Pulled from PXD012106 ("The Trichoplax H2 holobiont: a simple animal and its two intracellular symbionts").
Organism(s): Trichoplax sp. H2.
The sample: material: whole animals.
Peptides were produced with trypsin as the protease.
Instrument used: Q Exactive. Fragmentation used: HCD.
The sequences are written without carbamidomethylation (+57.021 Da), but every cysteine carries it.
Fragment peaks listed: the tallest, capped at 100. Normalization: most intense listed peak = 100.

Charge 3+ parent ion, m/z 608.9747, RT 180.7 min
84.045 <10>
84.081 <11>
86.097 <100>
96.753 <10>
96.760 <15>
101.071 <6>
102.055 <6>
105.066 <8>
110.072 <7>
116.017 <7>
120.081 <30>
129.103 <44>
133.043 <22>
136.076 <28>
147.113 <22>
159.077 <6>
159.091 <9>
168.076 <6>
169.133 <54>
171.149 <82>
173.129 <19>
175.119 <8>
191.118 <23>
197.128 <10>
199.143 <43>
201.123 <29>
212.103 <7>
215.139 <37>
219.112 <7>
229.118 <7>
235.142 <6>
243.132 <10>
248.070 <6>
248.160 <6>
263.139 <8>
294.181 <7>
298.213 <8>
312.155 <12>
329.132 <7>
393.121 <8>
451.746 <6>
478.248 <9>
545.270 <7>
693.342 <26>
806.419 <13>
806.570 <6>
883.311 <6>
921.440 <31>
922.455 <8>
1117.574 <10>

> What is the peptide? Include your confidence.
VVVYSCPVDISQTETK - 0.99

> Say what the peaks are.
147.113: y1 +K; 248.160: y2 +T; 478.248: y4 +TE; 693.342: y6 +SQ; 806.419: y7 +I; 1117.574: y10 +PVD; 199.143: b2 +VV; 298.213: b3 +V; 129.103: y1-H2O; 171.149: a2; 169.133: internal PV-CO; 173.129: internal IS-CO; 197.128: internal PV; 201.123: internal IS; 229.118: internal DI; 235.142: internal VY-CO; 248.070: internal SC; 263.139: internal VY; 312.155: internal PVD; 84.045: imm(E-H2O); 84.081: imm(K-NH3); 86.097: imm(L/I); 101.071: imm(Q); 102.055: imm(E); 133.043: imm(C(cam)); 136.076: imm(Y)

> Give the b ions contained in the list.
b2 and b3.